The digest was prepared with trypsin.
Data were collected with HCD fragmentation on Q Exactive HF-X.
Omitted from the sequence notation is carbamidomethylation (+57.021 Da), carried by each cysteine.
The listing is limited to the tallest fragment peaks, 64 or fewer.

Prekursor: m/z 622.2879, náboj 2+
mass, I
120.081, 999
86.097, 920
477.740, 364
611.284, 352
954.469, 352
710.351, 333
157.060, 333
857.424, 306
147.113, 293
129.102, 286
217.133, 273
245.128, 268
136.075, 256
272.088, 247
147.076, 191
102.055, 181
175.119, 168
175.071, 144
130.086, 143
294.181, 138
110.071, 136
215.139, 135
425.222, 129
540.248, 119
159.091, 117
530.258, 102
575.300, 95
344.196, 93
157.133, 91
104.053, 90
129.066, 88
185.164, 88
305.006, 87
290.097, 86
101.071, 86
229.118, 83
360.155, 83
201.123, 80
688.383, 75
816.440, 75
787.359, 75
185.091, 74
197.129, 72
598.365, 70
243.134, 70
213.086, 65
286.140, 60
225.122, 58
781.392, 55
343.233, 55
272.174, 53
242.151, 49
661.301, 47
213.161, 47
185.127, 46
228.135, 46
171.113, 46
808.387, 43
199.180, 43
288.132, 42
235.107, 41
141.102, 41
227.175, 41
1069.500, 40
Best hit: SSDPFVADMFK
Chance of being right: 99%
Modified residues: none; Formula: C56H82N12O18S; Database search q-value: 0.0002; Residues whose order the peaks leave open: none
Annotated peaks: {"imm(M)": 104.053, "imm(F)": 120.081, "y1-H2O": 129.102, "y1-NH3": 130.086, "a2": 147.076, "y1": 147.113, "b2-H2O": 157.060, "internal VA": 171.113, "b2": 175.071, "internal DP-CO": 185.091, "internal DP": 213.086, "internal PF-CO": 217.133, "internal PF": 245.128, "b3-H2O": 272.088, "internal VAD": 286.140, "b3": 290.097, "y2": 294.181, "internal PFV": 344.196, "internal DPF": 360.155, "y3": 425.222, "y8++": 477.740, "internal PFVAD": 530.258, "y4": 540.248, "y5": 611.284, "internal PFVADM": 661.301, "y6": 710.351, "y7": 857.424, "y8": 954.469, "y9": 1069.500}